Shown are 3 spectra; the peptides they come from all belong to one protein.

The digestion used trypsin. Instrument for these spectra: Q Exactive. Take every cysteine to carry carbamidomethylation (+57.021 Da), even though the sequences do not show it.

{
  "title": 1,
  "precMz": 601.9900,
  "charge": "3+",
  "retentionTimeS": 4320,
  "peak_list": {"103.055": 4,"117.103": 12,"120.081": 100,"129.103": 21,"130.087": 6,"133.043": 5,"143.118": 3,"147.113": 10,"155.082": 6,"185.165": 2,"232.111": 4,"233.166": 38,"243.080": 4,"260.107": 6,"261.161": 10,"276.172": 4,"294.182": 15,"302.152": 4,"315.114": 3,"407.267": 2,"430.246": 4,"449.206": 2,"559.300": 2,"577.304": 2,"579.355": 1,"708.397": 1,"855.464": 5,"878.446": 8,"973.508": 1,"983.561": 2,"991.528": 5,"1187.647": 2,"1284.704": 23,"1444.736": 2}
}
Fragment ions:
147.113 y1
294.182 y2
407.267 y3
579.355 y5
708.397 y6
855.464 y7
983.561 y8
1187.647 y10
1284.704 y11
1444.736 y12
261.161 b2
129.103 y1-18
130.087 y1-17
276.172 y2-18
233.166 a2
155.082 internal PG
232.111 internal VC-28
260.107 internal VC
302.152 internal PGF
315.114 internal CPG
430.246 internal PGFK
449.206 internal FETA
120.081 immonium F
133.043 immonium C(cam)
Peptide candidates:
1. FIVCPGFKFETAIFK	0.99

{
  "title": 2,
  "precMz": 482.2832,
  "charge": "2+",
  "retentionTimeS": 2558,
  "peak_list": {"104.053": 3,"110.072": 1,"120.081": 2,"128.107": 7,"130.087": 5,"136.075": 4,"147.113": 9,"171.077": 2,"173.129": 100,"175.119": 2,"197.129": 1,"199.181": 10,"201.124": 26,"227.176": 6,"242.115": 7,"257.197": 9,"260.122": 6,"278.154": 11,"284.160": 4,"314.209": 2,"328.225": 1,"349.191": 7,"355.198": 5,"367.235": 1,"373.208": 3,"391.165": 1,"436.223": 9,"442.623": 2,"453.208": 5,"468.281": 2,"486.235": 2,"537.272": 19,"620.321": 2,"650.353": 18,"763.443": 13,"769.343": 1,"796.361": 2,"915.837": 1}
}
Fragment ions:
147.113 y1
278.154 y2
349.191 y3
436.223 y4
537.272 y5
650.353 y6
763.443 y7
201.124 b2
314.209 b3
130.087 y1-17
173.129 a2
199.181 internal II-28
227.176 internal II
242.115 internal TSA-18
260.122 internal TSA
328.225 internal ILT
373.208 internal LTSA
391.165 internal TSAM
104.053 immonium M
Peptide candidates:
1. SIILTSAMK	0.99

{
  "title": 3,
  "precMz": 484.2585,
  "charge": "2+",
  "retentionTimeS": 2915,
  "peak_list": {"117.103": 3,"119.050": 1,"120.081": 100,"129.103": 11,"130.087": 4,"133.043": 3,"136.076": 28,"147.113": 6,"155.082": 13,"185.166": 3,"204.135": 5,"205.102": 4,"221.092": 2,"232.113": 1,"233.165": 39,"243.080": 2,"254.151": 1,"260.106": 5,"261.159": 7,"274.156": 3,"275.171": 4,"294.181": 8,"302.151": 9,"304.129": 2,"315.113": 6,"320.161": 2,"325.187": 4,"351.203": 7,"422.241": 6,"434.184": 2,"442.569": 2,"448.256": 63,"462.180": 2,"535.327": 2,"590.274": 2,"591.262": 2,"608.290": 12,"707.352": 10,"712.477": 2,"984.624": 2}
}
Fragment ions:
147.113 y1
294.181 y2
351.203 y3
448.256 y4
608.290 y5
707.352 y6
261.159 b2
129.103 y1-18
130.087 y1-17
591.262 y5-17
233.165 a2
155.082 internal PG
232.113 internal VC-28
260.106 internal VC
302.151 internal PGF
315.113 internal CPG
462.180 internal CPGF
120.081 immonium F
133.043 immonium C(cam)
Peptide candidates:
1. FIVCPGFK	0.99

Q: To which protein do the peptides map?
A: ABC transporter substrate-binding protein PnrA-like domain-containing protein (HMPREF9195_00118, A0AA87THL6, Treponema medium).

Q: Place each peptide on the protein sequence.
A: FIVCPGFK (98-105), FIVCPGFKFETAIFK (98-112), SIILTSAMK (282-290).

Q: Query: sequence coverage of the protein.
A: Of the 363 residues in the protein, the peptides cover 24, or 7%.